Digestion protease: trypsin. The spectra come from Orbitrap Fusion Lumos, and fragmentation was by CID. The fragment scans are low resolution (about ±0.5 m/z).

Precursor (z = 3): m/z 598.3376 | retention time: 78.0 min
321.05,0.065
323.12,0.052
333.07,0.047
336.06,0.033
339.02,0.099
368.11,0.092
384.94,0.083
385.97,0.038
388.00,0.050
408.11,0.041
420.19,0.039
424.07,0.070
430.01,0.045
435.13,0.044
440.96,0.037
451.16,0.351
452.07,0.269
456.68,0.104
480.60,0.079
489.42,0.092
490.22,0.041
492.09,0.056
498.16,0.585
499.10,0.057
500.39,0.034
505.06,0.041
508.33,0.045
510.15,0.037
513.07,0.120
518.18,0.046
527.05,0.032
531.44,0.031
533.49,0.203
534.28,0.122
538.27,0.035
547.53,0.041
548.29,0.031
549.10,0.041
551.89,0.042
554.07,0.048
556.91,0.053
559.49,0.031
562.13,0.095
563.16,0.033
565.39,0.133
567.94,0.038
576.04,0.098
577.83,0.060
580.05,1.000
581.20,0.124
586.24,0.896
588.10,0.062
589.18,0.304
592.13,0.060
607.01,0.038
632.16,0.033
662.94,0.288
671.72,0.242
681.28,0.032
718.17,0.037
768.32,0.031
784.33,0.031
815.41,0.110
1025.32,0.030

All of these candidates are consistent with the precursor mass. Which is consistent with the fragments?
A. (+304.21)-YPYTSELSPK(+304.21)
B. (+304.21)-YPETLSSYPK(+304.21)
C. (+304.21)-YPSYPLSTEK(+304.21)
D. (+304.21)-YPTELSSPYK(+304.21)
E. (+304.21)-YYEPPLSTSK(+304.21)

C, (+304.21)-YPSYPLSTEK(+304.21).

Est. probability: 99%
What each peak is: 451.16 (y1); 580.05 (y2); 681.28 (y3); 768.32 (y4); 384.94 (y4(2+)); 565.39 (b2); 815.41 (b4); 456.68 (b5(2+)); 513.07 (b6(2+)); 671.72 (b9(2+)); 662.94 (b9-H2O(2+)); 581.20 (y2 isotope)